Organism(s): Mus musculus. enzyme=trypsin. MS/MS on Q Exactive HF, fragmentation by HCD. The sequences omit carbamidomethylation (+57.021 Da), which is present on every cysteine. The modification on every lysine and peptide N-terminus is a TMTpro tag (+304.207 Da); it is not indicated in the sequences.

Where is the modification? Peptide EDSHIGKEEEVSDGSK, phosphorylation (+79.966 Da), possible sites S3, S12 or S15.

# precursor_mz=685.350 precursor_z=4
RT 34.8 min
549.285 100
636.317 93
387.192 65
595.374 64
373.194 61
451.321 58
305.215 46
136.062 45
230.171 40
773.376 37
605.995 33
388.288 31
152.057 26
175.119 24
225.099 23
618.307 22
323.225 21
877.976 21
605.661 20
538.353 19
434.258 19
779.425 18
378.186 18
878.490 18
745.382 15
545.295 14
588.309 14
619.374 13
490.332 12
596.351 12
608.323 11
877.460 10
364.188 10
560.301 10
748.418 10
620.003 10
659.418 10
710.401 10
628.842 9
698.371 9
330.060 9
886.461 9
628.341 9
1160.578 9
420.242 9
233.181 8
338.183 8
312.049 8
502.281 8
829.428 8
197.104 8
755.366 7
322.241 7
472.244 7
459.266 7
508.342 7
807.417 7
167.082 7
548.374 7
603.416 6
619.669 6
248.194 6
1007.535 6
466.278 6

Modified at S12: EDSHIGKEEEVS[Phospho]DGSK. Ion(s) y(2) at 538.353, y(3) at 595.374 and y(4) at 710.401: match for S12, no match for S15. Placement on S12 fits b(4)++ at 387.192, b(3) at 636.317 and b(4) at 773.376; placement on S3 does not.

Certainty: very high, 99%
Peak identities:
* 549.285 = b(2)
* 636.317 = b(3)
* 387.192 = b(4)++
* 595.374 = y(3)
* 451.321 = y(1)
* 305.215 = tag ion
* 773.376 = b(4)
* 225.099 = internal SH
* 618.307 = y(11)+++
* 877.976 = y(11)-H3PO4++
* 538.353 = y(2)
* 434.258 = b(1)
* 779.425 = y(5)-H3PO4
* 378.186 = b(4)-H2O++
* 878.490 = y(6)-H3PO4
* 745.382 = a(4)
* 545.295 = b(9)+++
* 588.309 = b(10)+++
* 619.374 = internal GKE
* 490.332 = internal GK
* 608.323 = a(3)
* 748.418 = internal GKEE
* 710.401 = y(4)
* 886.461 = b(5)
* 338.183 = internal SHI
* 502.281 = b(8)+++
* 197.104 = internal SH-CO
* 755.366 = b(4)-H2O
* 472.244 = b(6)++
* 459.266 = b(7)+++
* 603.416 = internal IGK
* 1007.535 = y(7)-H3PO4